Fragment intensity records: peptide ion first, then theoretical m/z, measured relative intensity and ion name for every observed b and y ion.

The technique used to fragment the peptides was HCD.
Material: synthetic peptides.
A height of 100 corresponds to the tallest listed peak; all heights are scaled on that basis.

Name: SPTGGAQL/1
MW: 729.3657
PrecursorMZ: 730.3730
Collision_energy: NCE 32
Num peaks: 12
185.092 27 b2
260.160 35 y2
286.140 15 b3
331.198 9 y3
343.161 19 b4
388.219 4 y4
400.183 40 b5
445.241 13 y5
471.220 100 b6
546.288 6 y6
599.278 58 b7
643.341 28 y7

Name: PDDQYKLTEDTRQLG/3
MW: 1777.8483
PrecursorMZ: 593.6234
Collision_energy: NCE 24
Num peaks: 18
189.123 19 y2
213.087 46 b2
328.114 25 b3
456.173 26 b4
460.228 9 y8 2+
481.235 7 b8 2+
574.331 34 y5
580.817 15 y10 2+
619.236 16 b5
662.349 34 y11 2+
689.358 100 y6
726.378 21 y12 2+
783.892 50 y13 2+
795.873 21 b13 2+
818.400 40 y7
860.415 9 b7
919.448 24 y8
1032.532 9 y9

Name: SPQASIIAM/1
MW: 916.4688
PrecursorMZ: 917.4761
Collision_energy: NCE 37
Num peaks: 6
185.092 32 b2
221.095 7 y2
313.151 56 b3
384.188 100 b4
471.220 62 b5
584.304 12 b6